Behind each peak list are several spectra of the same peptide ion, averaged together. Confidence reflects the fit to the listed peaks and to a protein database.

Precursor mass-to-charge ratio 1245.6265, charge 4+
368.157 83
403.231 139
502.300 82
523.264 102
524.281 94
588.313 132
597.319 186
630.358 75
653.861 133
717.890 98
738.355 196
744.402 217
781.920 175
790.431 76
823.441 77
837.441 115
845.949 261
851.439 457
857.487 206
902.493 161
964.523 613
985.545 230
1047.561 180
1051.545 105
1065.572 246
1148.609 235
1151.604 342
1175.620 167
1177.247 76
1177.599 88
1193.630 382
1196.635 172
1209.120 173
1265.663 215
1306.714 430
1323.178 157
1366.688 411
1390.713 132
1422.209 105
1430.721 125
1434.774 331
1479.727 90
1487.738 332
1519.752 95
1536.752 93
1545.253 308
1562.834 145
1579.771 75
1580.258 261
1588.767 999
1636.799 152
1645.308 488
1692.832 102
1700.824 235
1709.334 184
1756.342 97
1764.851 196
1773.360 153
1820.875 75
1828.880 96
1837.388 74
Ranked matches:
#1 ISNAHSQLLTQLQQQLSDNQSDIDSLRGQIQENQYQLNQVVER: 0.99
Theoretical neutral mass: 4978.4769 Da; Matched intensity: 93%; Backbone bonds with an ion: 29 of 42; Organism: Escherichia coli; Stretches of unproven order: I1-H5, S6-Q7, S25-L26, R27-Q31, N33-Q34, V41-R43
Explained peaks: 1588.767 -> y(27)(2+) | 964.523 -> b(9) | 1645.308 -> y(28)(2+) | 851.439 -> b(8) | 1306.714 -> b(12) | 1366.688 -> y(23)(2+) | 1193.630 -> b(11) | 1151.604 -> y(19)(2+) | 1487.738 -> y(25)(2+) | 1434.774 -> b(13) | 1545.253 -> y(26)(2+) | 1580.258 -> y(27)-17(2+) | 845.949 -> b(15)(2+) | 1065.572 -> b(10) | 1148.609 -> y(9) | 1700.824 -> y(29)-17(2+) | 985.545 -> y(8) | 744.402 -> y(6) | 1265.663 -> y(21)(2+) | 857.487 -> y(7) | 738.355 -> b(7) | 1764.851 -> y(30)-17(2+) | 597.319 -> b(11)(2+) | 1709.334 -> y(29)(2+) | 1047.561 -> b(10)-18 | 781.920 -> b(14)(2+) | 1209.120 -> y(20)(2+) | 1175.620 -> b(11)-18 | 902.493 -> b(16)(2+) | 1323.178 -> y(22)(2+) | 1773.360 -> y(30)(2+) | 1636.799 -> y(28)-17(2+) | 1562.834 -> b(14) | 403.231 -> y(3) | 653.861 -> b(12)(2+) | 588.313 -> b(11)-18(2+) | 1390.713 -> y(11) | 1430.721 -> y(24)(2+) | 837.441 -> b(15)-17(2+) | 1422.209 -> y(24)-17(2+) | 1051.545 -> y(17)(2+) | 523.264 -> b(5) | 717.890 -> b(13)(2+) | 1828.880 -> y(31)-17(2+) | 1519.752 -> y(12) | 524.281 -> b(10)-18(2+) | 1536.752 -> y(26)-17(2+) | 502.300 -> y(4) | 823.441 -> a(8) | 630.358 -> y(5) | 1579.771 -> y(27)-18(2+) | 1837.388 -> y(31)(2+)

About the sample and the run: Sample species: Escherichia coli. Fragmentation = HCD.